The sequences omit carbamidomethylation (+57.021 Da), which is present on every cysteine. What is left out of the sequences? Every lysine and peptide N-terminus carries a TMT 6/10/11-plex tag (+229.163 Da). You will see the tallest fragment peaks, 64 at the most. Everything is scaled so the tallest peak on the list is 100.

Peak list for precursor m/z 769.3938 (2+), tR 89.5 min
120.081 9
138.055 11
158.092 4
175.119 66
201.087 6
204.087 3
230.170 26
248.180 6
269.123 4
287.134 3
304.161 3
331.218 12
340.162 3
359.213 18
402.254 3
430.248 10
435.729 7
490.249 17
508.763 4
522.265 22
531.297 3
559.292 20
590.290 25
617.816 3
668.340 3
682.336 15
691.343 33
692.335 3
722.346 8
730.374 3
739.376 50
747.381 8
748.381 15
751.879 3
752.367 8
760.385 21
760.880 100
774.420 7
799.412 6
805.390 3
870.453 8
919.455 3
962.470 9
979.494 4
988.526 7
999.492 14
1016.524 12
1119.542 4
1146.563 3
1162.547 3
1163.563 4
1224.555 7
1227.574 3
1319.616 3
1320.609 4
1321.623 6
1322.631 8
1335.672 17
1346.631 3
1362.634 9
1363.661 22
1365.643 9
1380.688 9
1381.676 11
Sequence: EAETRAEFAER - very strong, 99%
Modifications: only the fixed ones
Chemical formula: C62[13C]4H105N18[15N]O23
Mass error: -0.3 ppm
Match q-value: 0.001
Stretches of unproven order: T4-R5, A6-E7, F8-A9
Matched peaks:
120.081 9 "imm(F)"
138.055 11 "?"
158.092 4 "y1-NH3"
175.119 66 "y1"
201.087 6 "internal AE"
204.087 3 "?"
230.170 26 "intact tag"
248.180 6 "?"
269.123 4 "?"
287.134 3 "y2-NH3"
304.161 3 "y2"
331.218 12 "a1"
340.162 3 "?"
359.213 18 "b1"
402.254 3 "a2"
430.248 10 "b2"
435.729 7 "b6-NH3²⁺"
490.249 17 "y8²⁺"
508.763 4 "b7²⁺"
522.265 22 "y4"
531.297 3 "a3"
559.292 20 "b3"
590.290 25 "y10²⁺"
617.816 3 "b9²⁺"
668.340 3 "?"
682.336 15 "b10²⁺"
691.343 33 "?"
692.335 3 "?"
722.346 8 "y6"
730.374 3 "?"
739.376 50 "?"
747.381 8 "?"
748.381 15 "?"
751.879 3 "?"
752.367 8 "?"
760.385 21 "prec-H2O²⁺"
760.880 100 "prec-NH3²⁺"
774.420 7 "?"
799.412 6 "b5-NH3"
805.390 3 "?"
870.453 8 "b6-NH3"
919.455 3 "?"
962.470 9 "y8-NH3"
979.494 4 "y8"
988.526 7 "a7"
999.492 14 "b7-NH3"
1016.524 12 "b7"
1119.542 4 "?"
1146.563 3 "b8-NH3"
1162.547 3 "y10-NH3"
1163.563 4 "?"
1224.555 7 "?"
1227.574 3 "?"
1319.616 3 "?"
1320.609 4 "?"
1321.623 6 "?"
1322.631 8 "?"
1335.672 17 "a10"
1346.631 3 "b10-NH3"
1362.634 9 "?"
1363.661 22 "b10"
1365.643 9 "?"
1380.688 9 "?"
1381.676 11 "?"

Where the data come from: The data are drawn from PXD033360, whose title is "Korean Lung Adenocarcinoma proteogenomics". Material from Homo sapiens was analysed. Experimental condition: material: lung tissue; clinical group: never-smoker lung adenocarcinoma without EGFR or ALK alteration; extract: tryptic peptides, high-pH reversed-phase fraction, global proteome; fraction: 22. The digesting enzyme was trypsin. Instrument = Q Exactive; fragmentation = HCD.